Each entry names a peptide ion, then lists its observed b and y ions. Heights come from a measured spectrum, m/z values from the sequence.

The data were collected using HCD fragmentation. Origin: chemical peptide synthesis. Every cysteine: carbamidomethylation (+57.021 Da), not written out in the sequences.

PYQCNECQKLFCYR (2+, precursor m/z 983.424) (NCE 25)
BEGIN PEAKS
pk 1577.666 198 y11
pk 1468.635 204 b11
pk 1417.635 143 y10
pk 1321.566 180 b10
pk 1174.550 144 y8
pk 1014.519 121 y7
pk 934.897 543 y13(2+)
pk 853.366 999 y12(2+)
pk 789.337 214 y11(2+)
pk 758.365 244 y5
pk 645.281 491 y4
pk 498.213 360 y3
pk 389.182 215 b3
pk 338.182 125 y2
pk 175.119 68 y1
END PEAKS

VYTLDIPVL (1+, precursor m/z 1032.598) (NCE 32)
BEGIN PEAKS
pk 705.382 80 b6
pk 592.298 796 b5
pk 477.271 111 b4
pk 441.307 120 y4
pk 364.187 822 b3
pk 328.223 999 y3
pk 263.139 881 b2
pk 231.170 173 y2
END PEAKS

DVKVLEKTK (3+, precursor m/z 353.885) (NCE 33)
BEGIN PEAKS
pk 845.545 42 y7
pk 717.451 420 y6
pk 618.382 705 y5
pk 555.350 88 b5
pk 505.298 491 y4
pk 472.811 47 y8(2+)
pk 442.266 500 b4
pk 423.276 619 y7(2+)
pk 376.255 447 y3
pk 359.229 181 y6(2+)
pk 343.198 141 b3
pk 309.695 66 y5(2+)
pk 248.160 696 y2
pk 215.103 111 b2
pk 188.631 29 y3(2+)
pk 147.113 999 y1
END PEAKS

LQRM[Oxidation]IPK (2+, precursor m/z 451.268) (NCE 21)
BEGIN PEAKS
pk 660.386 78 y5
pk 658.370 999 b5
pk 378.215 188 b6(2+)
pk 329.689 110 b5(2+)
pk 244.166 887 y2
pk 242.150 52 b2
pk 147.113 60 y1
END PEAKS

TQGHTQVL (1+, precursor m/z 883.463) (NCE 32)
BEGIN PEAKS
pk 752.369 765 b7
pk 654.357 233 y6
pk 653.300 933 b6
pk 597.336 198 y5
pk 525.242 680 b5
pk 424.194 999 b4
pk 287.135 62 b3
pk 230.114 231 b2
END PEAKS

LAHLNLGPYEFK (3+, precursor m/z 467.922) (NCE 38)
BEGIN PEAKS
pk 1080.572 12 y9
pk 967.488 12 y8
pk 853.445 21 y7
pk 740.361 200 y6
pk 719.420 82 b7
pk 683.340 479 y5
pk 662.398 45 b6
pk 586.287 522 y4
pk 549.314 829 b5
pk 435.271 299 b4
pk 423.224 249 y3
pk 370.684 6 y6(2+)
pk 342.174 267 y5(2+)
pk 331.703 10 b6(2+)
pk 322.187 999 b3
pk 294.181 988 y2
pk 275.161 79 b5(2+)
pk 185.128 21 b2
pk 147.113 374 y1
END PEAKS

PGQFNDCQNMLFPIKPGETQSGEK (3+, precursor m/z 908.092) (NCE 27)
BEGIN PEAKS
pk 1662.740 37 b14
pk 1530.816 40 y14
pk 1452.604 240 b12
pk 1417.732 141 y13
pk 1313.107 41 y23(2+)
pk 1305.535 172 b11
pk 1270.664 604 y12
pk 1220.567 192 y21(2+)
pk 1192.451 143 b10
pk 1147.033 242 y20(2+)
pk 1090.012 118 y19(2+)
pk 1061.411 208 b9
pk 1060.527 165 y10
pk 1037.480 45 b18(2+)
pk 1032.498 197 y18(2+)
pk 952.483 52 y17(2+)
pk 932.432 999 y9
pk 888.453 79 y16(2+)
pk 835.379 64 y8
pk 831.432 89 y15(2+)
pk 778.358 45 y7
pk 765.912 35 y14(2+)
pk 709.370 162 y13(2+)
pk 659.278 140 b6
pk 649.315 52 y6
pk 635.836 523 y12(2+)
pk 544.251 72 b5
pk 530.767 189 y10(2+)
pk 466.720 57 y9(2+)
pk 430.208 108 b4
pk 420.209 68 y4
pk 333.177 65 y3
pk 283.140 296 b3
pk 155.081 22 b2
pk 147.113 75 y1
END PEAKS

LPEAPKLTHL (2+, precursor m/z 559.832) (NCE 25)
BEGIN PEAKS
pk 1005.573 40 y9
pk 987.562 7 b9
pk 908.520 103 y8
pk 850.503 27 b8
pk 779.477 82 y7
pk 749.456 8 b7
pk 708.440 184 y6
pk 636.372 8 b6
pk 611.388 6 y5
pk 508.277 4 b5
pk 503.290 999 y9(2+)
pk 494.285 183 b9(2+)
pk 483.293 12 y4
pk 454.764 53 y8(2+)
pk 411.224 77 b4
pk 390.242 16 y7(2+)
pk 370.208 17 y3
pk 354.724 9 y6(2+)
pk 340.187 58 b3
pk 269.161 44 y2
pk 211.144 81 b2
pk 132.102 5 y1
END PEAKS

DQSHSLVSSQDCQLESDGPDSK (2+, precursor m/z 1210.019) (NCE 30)
BEGIN PEAKS
pk 1652.670 291 y15
pk 1472.607 71 b13
pk 1235.521 89 y11
pk 1184.518 120 b11
pk 1088.477 84 y20(2+)
pk 1044.961 142 y19(2+)
pk 947.432 172 y9
pk 854.400 94 b8
pk 834.348 198 y8
pk 767.368 615 b7
pk 705.305 556 y7
pk 668.300 485 b6
pk 618.273 132 y6
pk 618.264 132 y11(2+)
pk 555.216 472 b5
pk 503.246 999 y5
pk 468.184 361 b4
pk 446.225 166 y4
pk 234.145 458 y2
END PEAKS

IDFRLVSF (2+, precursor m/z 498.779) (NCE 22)
BEGIN PEAKS
pk 883.467 428 y7
pk 831.472 418 b7
pk 768.440 463 y6
pk 744.440 999 b6
pk 645.372 95 b5
pk 621.372 53 y5
pk 532.288 37 b4
pk 465.271 11 y4
pk 416.240 127 b7(2+)
pk 384.724 5 y6(2+)
pk 376.187 7 b3
pk 372.724 43 b6(2+)
pk 352.187 26 y3
pk 323.190 9 b5(2+)
pk 253.118 890 y2
pk 229.118 247 b2
pk 166.086 387 y1
END PEAKS

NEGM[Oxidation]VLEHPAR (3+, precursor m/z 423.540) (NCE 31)
BEGIN PEAKS
pk 821.463 233 y7
pk 722.394 488 y6
pk 609.310 533 y5
pk 577.785 8 y10(2+)
pk 513.263 115 y9(2+)
pk 484.753 48 y8(2+)
pk 480.268 587 y4
pk 448.150 12 b4
pk 411.235 184 y7(2+)
pk 361.701 257 y6(2+)
pk 343.209 999 y3
pk 305.159 63 y5(2+)
pk 301.114 18 b3
pk 246.156 74 y2
pk 244.093 114 b2
pk 240.638 188 y4(2+)
pk 175.119 170 y1
pk 172.108 134 y3(2+)
END PEAKS